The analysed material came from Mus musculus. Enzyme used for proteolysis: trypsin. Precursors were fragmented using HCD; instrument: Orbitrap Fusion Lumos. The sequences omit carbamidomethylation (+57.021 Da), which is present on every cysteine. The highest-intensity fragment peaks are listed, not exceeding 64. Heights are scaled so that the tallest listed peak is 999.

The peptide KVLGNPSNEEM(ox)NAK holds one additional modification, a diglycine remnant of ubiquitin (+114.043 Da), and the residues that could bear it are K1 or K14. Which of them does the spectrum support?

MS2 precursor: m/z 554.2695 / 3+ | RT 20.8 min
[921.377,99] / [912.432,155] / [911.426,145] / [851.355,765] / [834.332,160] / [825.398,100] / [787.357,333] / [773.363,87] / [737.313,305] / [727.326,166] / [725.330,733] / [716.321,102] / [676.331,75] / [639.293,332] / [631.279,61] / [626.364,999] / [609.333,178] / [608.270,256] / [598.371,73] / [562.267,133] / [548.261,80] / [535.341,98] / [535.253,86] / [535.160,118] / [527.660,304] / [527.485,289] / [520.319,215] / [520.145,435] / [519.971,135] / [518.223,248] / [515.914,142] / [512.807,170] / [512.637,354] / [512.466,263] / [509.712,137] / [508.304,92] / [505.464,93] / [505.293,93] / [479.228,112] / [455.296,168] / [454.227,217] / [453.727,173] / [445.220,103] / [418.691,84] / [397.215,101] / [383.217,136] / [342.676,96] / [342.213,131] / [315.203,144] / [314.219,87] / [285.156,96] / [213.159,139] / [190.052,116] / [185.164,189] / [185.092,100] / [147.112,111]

It sits on K1: K(gg)VLGNPSNEEM(ox)NAK. Localization to K1 is in line with y5 at 608.270, b5 at 626.364 and y6 at 737.313; localization to K14 is not.

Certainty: 99%
Annotation: b5 (626.364) | y7 (851.355) | y7-CH4SO (787.357) | y6 (737.313) | y5 (608.270) | y9²⁺ (518.223) | b5-NH3 (609.333) | b3 (455.296) | y7-NH3 (834.332) | y9-NH3²⁺ (509.712) | b2 (342.213) | y4 (479.228) | y1 (147.112) | b7-NH3²⁺ (397.215) | int(LGN) (285.156) | a2 (314.219) | precursor-H2O³⁺ (548.261) | a5 (598.371)